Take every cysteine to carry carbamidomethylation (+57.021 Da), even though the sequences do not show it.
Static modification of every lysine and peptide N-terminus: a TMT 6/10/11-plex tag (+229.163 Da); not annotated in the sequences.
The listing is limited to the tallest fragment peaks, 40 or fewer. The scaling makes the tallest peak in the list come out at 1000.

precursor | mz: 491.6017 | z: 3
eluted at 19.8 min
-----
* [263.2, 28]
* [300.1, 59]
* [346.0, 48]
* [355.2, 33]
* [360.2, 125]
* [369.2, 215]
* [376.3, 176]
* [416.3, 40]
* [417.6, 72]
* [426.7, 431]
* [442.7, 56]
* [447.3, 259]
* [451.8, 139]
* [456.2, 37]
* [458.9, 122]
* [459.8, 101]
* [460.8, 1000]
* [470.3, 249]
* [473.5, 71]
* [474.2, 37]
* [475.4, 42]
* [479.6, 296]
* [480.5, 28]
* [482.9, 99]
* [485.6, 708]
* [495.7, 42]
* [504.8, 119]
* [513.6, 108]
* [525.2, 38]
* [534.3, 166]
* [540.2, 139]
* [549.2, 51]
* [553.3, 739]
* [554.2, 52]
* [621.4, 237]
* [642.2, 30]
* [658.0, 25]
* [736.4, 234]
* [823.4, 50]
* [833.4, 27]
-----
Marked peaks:
y1 +K	376.3
y2 +A	447.3
y3 +S	534.3
y4 +S	621.4
y5 +D	736.4
y6 +S	823.4
y7^2+ +P	460.8
b1 +W	416.3
b2 +H	553.3
b5^2+ +PSD	426.7
b6^2+ +S	470.3
b7^2+ +S	513.6
b8^2+ +A	549.2
y7-H2O^2+	451.8
b7-H2O^2+	504.8
b8-H2O^2+	540.2
a2	525.2
b4^2+ or y5^2+	369.2
p-H2O^3+	485.6
b2 isotope	554.2
Best match: WHPSDSSAK
Posterior probability: 0.99
Monoisotopic mass: 1471.7825 Da; Share of listed intensity explained: 79%; Backbone bonds with an ion: 8 of 8; Protein's organism: Homo sapiens; Measured neutral mass: 1471.783 Da; Order not shown by the fragments: none

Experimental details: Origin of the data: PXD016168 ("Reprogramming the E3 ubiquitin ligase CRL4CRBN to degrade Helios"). The sample under study is from Homo sapiens. Sample conditions: run type: fraction series; strain: Jurkat; material: cells; health: T-cell acute lymphoblastic leukemia cell line; time: 4 hours; tmt channels: vehicle (DMSO) x3, ALV1 1 µM, ALV2 1 µM; fraction: 1. Proteolytic enzyme: trypsin. Fragment spectra were generated by CID and measured on Orbitrap Fusion Lumos. MS2 resolution: low (0.5 m/z tolerance).